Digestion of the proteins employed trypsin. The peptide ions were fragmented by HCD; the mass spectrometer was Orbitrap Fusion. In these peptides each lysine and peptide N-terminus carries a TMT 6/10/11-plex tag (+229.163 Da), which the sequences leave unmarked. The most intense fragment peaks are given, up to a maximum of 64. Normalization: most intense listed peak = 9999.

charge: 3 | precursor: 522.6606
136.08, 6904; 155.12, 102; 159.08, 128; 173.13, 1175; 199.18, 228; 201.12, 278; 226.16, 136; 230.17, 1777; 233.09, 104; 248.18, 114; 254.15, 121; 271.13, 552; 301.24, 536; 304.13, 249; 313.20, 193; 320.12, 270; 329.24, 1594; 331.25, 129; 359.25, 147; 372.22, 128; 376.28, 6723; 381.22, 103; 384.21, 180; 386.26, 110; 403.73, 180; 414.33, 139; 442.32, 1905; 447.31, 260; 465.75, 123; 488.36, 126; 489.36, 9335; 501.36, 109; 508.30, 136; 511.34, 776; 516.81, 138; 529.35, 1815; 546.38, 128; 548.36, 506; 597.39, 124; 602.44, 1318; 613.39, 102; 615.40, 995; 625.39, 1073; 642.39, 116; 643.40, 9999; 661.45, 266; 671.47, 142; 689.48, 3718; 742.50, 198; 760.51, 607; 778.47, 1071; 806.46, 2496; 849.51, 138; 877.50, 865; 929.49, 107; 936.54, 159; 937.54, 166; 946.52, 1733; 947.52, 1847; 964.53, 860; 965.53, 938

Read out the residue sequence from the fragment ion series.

Precursor neutral mass is 1564.960 Da (m/z 522.6606, charge state 3+).

From a start of water plus a proton (19.018), the y ions read from the C-terminal end:
y1 376.28: +357.26 = K(+229.16)
y2 489.36: +113.08 = L/I
y3 602.44: +113.08 = L/I
y4 689.48: +87.04 = S
y5 760.51: +71.03 = A
Spacing between the final y ion and MH+: 805.46 = residues left unassigned

b ladder, read from the N-terminal end, beginning with a proton (1.007):
b1 329.24: +328.23 = V with the terminal +229.16
b2 442.32: +113.08 = L/I
b3 529.35: +87.03 = S
b4 643.40: +114.05 = N
b5 806.46: +163.06 = Y
b6 877.50: +71.04 = A
b7 964.53: +87.03 = S
Delta (MH+ - H2O - last b): 583.43 = residues left unassigned

It matches VLSNYASIIK, which is 1564.959 Da by calculation. The ladders do not distinguish L from I.

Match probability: 99%
Annotated peaks:
imm(Y) 136.08
internal AS 159.08
internal LS-CO 173.13
internal LS 201.12
whole tag 230.17
a(1)+ 301.24
b(1)+ 329.24
y(1)-NH3+ 359.25
y(1)+ 376.28
a(2)+ 414.33
b(2)+ 442.32
y(2)+ 489.36
a(3)+ 501.36
b(3)-H2O+ 511.34
b(3)+ 529.35
y(3)+ 602.44
a(4)+ 615.40
b(4)-H2O+ 625.39
b(4)+ 643.40
y(4)-H2O+ 671.47
y(4)+ 689.48
y(5)-H2O+ 742.50
y(5)+ 760.51
a(5)+ 778.47
b(5)+ 806.46
a(6)+ 849.51
b(6)+ 877.50
a(7)+ 936.54
a(7)+ 13C 937.54
b(7)-H2O+ 946.52
b(7)-H2O+ 13C 947.52
b(7)+ 964.53
b(7)+ 13C 965.53